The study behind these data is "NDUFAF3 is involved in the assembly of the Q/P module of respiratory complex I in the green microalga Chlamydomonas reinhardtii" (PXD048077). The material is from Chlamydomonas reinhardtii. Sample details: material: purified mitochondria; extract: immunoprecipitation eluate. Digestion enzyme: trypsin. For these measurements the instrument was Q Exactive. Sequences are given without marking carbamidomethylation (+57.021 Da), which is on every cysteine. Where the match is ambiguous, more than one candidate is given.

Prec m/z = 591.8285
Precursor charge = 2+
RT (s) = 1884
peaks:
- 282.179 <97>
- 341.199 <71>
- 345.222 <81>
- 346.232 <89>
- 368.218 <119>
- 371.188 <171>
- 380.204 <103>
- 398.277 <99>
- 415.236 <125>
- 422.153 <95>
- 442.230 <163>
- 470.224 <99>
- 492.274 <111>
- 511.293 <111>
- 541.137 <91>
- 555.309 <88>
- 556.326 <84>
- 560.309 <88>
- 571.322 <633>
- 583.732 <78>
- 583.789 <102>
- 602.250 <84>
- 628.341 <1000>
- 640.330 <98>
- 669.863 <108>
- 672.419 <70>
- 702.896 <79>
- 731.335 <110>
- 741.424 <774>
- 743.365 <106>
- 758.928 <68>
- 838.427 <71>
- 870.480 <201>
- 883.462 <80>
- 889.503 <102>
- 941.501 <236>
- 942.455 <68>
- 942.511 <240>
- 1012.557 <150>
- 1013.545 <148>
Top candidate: GLAAELGPEGIR
Estimated confidence: 99%
Runners-up: n/a
PTMs: none | Calculated mass: 1181.6404 Da | Mass error: +1.7 ppm | Matched intensity: 56% | Bonds covered: 7 of 11 | Species: Chlamydomonas reinhardtii | Neutral mass: 1181.642 Da | Residues whose order the peaks leave open: G1-L2, P8-E9, G10-R12
Peak assignments: 345.222 y3; 442.230 b5; 555.309 b6; 571.322 y5; 628.341 y6; 741.424 y7; 838.427 b9; 870.480 y8; 941.501 y9; 942.511 y9 isotope; 1012.557 y10